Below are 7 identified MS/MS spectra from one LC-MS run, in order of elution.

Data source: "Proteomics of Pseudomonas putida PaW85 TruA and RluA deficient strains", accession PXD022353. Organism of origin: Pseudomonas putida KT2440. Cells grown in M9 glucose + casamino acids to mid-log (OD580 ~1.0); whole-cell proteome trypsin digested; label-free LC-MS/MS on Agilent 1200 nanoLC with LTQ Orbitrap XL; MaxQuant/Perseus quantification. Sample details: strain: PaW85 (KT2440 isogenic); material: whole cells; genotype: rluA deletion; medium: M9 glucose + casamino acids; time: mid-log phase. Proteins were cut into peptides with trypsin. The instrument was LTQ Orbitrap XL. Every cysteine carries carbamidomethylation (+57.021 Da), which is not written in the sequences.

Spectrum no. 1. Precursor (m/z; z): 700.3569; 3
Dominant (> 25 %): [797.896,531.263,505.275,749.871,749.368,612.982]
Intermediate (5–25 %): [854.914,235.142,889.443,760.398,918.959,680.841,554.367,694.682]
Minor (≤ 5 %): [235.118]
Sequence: VYKNPHSGEVVETKGGNQR
Estimated confidence: 0.90
Share of listed intensity explained: 98%
Ion assignments:
531.263: y5
760.398: y7
889.443: y8
680.841: y13^2
749.368: y14^2
797.896: y15^2
854.914: y16^2
918.959: y17^2
612.982: y17^3
505.275: b4
235.142: a2
694.682: precursor-NH3^3
235.118: internal PH
749.871: y14^2 iso1

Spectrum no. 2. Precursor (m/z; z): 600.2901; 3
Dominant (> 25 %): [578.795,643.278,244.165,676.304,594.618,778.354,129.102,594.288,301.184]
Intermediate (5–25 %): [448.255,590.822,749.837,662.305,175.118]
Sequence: RNEQDAGRDTAHFGPK
Estimated confidence: 0.90
Share of listed intensity explained: 96%
Ion assignments:
244.165: y2
301.184: y3
448.255: y4
578.795: y11^2
643.278: b5
676.304: b12^2
749.837: b13^2
778.354: b14^2
129.102: y1-H2O
594.288: precursor-H2O^3
594.618: precursor-NH3^3

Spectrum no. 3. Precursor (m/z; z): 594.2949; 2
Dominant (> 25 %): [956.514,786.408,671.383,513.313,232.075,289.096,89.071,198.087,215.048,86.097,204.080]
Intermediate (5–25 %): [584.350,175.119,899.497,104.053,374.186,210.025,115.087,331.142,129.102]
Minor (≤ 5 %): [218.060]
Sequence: ACGLDSAPQLR
Estimated confidence: 0.99
Share of listed intensity explained: 76%
Ion assignments:
175.119: y1
513.313: y4
584.350: y5
671.383: y6
786.408: y7
899.497: y8
956.514: y9
232.075: b2
289.096: b3
204.080: a2
218.060: internal CG
331.142: internal CGL
86.097: immonium L/I

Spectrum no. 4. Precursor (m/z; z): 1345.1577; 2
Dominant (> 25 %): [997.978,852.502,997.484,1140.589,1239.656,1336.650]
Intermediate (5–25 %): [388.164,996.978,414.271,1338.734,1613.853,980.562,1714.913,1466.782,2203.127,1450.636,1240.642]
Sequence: VCQVSSGQETFQVVCGAPNARPGIK
Estimated confidence: 0.90
Share of listed intensity explained: 59%
Ion assignments:
414.271: y4
852.502: y8
980.562: y10
1140.589: y11
1239.656: y12
1338.734: y13
1466.782: y14
1613.853: y15
1714.913: y16
388.164: b3
1336.650: precursor-NH3^2

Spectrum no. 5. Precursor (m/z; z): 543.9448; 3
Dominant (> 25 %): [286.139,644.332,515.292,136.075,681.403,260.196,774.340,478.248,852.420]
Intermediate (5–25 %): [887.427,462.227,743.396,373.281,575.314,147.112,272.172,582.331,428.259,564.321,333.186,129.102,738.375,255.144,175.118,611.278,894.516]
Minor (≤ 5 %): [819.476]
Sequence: AHSVTDYLVESGVPR
Estimated confidence: 0.99
Share of listed intensity explained: 44%
Ion assignments:
175.118: y1
272.172: y2
428.259: y4
515.292: y5
644.332: y6
743.396: y7
611.278: b6
774.340: b7
887.427: b8
255.144: y2-NH3
136.075: immonium Y

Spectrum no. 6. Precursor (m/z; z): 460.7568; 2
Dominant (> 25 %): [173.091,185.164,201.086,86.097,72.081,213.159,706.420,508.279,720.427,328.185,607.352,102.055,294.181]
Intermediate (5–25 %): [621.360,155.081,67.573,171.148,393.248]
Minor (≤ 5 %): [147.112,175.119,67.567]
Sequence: AEVIDVFK
Estimated confidence: 0.99
Share of listed intensity explained: 84%
Ion assignments:
147.112: y1
294.181: y2
393.248: y3
508.279: y4
621.360: y5
720.427: y6
201.086: b2
173.091: a2
185.164: internal VI-CO
213.159: internal VI
328.185: internal VID
72.081: immonium V
86.097: immonium L/I
102.055: immonium E

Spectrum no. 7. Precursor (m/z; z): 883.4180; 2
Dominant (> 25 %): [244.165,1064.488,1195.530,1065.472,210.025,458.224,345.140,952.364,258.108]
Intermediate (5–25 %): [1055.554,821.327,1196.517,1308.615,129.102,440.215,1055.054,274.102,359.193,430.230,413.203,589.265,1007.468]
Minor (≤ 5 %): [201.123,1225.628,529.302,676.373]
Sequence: LSGEALMGSEDFGIDPK
Estimated confidence: 0.99
Share of listed intensity explained: 68%
Ion assignments:
244.165: y2
359.193: y3
529.302: y5
676.373: y6
1007.468: y9
1064.488: y10
1195.530: y11
1308.615: y12
201.123: b2
458.224: b5
129.102: y1-H2O
589.265: y11-H2O^2
440.215: b5-H2O
430.230: a5
258.108: internal GEA
274.102: internal SGE
345.140: internal SGEA